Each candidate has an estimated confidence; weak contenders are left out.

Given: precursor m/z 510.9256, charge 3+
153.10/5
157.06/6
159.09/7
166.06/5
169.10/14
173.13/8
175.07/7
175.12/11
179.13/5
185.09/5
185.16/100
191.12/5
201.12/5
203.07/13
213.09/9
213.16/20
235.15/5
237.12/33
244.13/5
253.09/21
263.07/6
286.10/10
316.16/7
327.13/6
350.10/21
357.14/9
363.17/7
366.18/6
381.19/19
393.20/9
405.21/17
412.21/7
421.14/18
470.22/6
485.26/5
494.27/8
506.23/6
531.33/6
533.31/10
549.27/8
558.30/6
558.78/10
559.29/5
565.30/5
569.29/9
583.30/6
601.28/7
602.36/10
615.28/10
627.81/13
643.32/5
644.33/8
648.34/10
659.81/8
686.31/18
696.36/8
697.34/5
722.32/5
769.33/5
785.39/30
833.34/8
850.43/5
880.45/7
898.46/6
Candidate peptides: {"VLSDM[+15.9949]AIHDKPAFA": 0.99}
Calculated mass: 1529.7548 Da
Mass error: +0.1 ppm
Matched intensity: 53%
Bonds covered: 8 of 13
Organism: Cupriavidus metallidurans
Specificity: one end was not made by the enzyme
Annotation: 185.16 is a2; 213.16 is b2; 237.12 is y2; 316.16 is int PAF; 350.10 is int SDM[+15.9949]; 366.18 is int IHD; 381.19 is int HDK; 393.20 is y7²⁺; 405.21 is y4; 421.14 is int SDM[+15.9949]A; 485.26 is y9²⁺; 494.27 is int IHDK; 533.31 is y5; 558.78 is y10²⁺; 569.29 is b6-CH4SO; 615.28 is b6-H2O; 627.81 is y12-CH4SO²⁺; 648.34 is y6; 659.81 is y12²⁺; 785.39 is y7

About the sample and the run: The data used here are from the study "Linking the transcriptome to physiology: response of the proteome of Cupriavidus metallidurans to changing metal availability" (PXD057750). Organism of origin: Cupriavidus metallidurans CH34. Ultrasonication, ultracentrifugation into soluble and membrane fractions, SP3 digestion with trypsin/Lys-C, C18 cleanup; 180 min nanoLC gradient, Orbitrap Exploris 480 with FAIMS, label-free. The digest was prepared with trypsin. Measured on Orbitrap Exploris 480 (HCD).